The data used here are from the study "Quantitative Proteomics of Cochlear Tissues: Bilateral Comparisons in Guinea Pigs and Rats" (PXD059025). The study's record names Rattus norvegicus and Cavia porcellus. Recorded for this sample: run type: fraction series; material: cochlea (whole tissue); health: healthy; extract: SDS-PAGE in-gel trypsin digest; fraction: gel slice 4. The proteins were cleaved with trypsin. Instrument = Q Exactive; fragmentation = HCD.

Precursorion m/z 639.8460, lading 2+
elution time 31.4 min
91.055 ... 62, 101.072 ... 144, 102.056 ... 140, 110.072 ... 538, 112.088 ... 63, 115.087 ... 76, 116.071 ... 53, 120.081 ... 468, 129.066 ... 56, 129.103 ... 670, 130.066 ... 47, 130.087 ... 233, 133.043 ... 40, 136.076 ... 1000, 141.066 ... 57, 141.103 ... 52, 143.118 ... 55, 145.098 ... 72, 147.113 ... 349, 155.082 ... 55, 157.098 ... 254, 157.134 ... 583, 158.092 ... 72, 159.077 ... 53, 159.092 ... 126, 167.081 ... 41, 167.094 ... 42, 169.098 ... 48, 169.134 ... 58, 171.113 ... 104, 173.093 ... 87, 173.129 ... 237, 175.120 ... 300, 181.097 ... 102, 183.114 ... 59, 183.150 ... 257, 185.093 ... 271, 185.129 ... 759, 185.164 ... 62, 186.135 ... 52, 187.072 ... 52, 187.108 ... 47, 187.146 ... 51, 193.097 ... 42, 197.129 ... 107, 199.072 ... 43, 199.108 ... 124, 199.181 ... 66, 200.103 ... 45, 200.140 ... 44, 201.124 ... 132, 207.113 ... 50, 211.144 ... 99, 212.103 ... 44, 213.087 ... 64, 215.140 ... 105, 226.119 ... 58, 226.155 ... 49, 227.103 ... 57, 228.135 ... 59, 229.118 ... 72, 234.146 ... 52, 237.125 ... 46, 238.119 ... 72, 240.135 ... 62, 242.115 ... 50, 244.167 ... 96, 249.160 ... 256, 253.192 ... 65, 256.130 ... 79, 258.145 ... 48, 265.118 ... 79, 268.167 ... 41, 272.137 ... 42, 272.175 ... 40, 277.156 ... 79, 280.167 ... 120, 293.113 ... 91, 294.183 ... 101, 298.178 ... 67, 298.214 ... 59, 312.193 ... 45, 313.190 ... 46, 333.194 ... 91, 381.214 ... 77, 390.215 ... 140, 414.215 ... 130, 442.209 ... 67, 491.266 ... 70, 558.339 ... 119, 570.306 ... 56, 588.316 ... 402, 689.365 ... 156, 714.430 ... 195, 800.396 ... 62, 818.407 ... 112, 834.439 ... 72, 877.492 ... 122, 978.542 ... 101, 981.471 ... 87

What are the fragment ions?
136.076 Y immonium; 185.129 b2; 129.103 y1-H2O; 157.134 a2; 588.316 y5; 147.113 y1; 130.087 y1-NH3; 689.365 y6; 102.056 E immonium; 390.215 y3; 159.092 W immonium; 818.407 y7; 333.194 y2; 981.471 y8; 256.130 internal PTG; 238.119 internal PTG-H2O; 491.266 y4; 442.209 internal PTGW; 800.396 y7-H2O; 298.214 b3; 570.306 y5-H2O; 186.135 b2 13C

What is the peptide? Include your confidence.
IALYETPTGWK
Chance of being right: 99%